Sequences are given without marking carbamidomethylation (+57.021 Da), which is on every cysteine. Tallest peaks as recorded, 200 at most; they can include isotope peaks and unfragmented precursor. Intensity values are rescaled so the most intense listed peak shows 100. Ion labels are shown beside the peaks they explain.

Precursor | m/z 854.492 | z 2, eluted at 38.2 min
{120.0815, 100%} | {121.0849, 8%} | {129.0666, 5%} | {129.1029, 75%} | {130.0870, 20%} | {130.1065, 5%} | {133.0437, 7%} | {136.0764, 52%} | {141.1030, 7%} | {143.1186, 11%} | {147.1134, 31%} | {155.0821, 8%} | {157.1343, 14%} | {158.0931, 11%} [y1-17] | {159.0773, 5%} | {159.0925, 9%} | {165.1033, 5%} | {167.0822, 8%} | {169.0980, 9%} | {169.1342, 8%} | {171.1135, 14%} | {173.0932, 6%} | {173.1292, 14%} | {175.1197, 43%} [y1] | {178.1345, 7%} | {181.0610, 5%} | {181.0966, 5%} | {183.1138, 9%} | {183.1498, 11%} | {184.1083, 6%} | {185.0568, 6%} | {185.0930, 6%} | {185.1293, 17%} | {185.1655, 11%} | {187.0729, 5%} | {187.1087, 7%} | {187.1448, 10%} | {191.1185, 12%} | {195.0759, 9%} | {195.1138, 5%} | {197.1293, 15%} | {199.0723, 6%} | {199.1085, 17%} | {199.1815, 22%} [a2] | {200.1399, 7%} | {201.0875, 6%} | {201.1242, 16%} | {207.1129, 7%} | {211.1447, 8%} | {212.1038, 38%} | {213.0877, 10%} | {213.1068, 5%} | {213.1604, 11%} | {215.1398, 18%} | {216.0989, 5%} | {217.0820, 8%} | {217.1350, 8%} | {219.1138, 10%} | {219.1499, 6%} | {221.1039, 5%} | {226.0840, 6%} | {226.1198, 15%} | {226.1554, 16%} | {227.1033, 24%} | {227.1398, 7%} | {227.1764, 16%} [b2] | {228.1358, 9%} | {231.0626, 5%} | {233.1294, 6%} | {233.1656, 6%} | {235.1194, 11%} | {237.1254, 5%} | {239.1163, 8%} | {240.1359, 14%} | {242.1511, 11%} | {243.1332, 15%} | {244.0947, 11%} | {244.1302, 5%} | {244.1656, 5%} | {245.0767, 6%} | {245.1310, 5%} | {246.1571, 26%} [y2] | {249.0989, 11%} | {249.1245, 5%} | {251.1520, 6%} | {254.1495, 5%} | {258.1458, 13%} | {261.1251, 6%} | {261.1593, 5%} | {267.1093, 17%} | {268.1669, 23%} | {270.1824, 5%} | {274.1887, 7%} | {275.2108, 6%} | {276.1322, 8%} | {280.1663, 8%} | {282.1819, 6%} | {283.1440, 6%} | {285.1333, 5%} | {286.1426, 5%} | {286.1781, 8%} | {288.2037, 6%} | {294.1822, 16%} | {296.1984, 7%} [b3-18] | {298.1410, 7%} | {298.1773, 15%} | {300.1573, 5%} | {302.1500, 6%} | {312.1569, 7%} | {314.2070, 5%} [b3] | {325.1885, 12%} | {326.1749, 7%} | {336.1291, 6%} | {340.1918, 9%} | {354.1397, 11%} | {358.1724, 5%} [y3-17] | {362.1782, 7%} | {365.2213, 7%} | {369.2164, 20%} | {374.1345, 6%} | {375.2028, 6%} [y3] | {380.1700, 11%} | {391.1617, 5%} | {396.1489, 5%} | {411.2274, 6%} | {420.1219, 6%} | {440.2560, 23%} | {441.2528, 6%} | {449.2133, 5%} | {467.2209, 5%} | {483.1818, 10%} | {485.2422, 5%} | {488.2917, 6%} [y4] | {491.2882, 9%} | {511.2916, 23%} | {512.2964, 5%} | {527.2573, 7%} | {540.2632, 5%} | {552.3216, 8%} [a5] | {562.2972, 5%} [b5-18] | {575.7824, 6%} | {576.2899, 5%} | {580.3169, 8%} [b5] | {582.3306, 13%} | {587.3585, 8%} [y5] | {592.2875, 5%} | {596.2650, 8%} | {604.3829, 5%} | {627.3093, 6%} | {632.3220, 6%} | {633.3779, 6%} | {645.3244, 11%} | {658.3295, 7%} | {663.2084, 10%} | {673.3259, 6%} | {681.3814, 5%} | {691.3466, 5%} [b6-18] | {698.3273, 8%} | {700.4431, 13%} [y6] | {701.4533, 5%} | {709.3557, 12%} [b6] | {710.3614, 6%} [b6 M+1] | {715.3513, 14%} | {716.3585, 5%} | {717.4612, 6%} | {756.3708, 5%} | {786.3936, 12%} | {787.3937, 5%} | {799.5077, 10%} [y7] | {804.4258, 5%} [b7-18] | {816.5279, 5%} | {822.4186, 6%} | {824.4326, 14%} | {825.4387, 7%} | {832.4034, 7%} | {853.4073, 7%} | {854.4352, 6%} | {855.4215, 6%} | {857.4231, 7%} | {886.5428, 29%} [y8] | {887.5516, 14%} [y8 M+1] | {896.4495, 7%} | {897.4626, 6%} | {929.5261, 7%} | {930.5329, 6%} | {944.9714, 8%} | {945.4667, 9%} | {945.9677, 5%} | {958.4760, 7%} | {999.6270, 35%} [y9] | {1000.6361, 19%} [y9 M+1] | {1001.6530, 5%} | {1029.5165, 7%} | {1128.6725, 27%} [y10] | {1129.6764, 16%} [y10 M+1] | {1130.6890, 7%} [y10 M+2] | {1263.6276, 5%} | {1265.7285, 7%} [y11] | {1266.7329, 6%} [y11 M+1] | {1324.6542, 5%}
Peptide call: LLSEHELSVLVLEAR (very high)
PTMs: none
Calculated mass: 1706.9567 Da
Intensity explained: 19%
Bonds covered: 13 of 14
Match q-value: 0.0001
Neutral mass: 1706.969 Da
Stretches of unproven order: none

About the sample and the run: The study covers Rattus norvegicus and Cavia porcellus. Recorded for this sample: run type: fraction series; material: cochlea (whole tissue); health: healthy; extract: SDS-PAGE in-gel trypsin digest; fraction: gel slice 4. Peptides were produced with trypsin as the protease. Fragmentation was carried out by HCD, with Q Exactive as the instrument.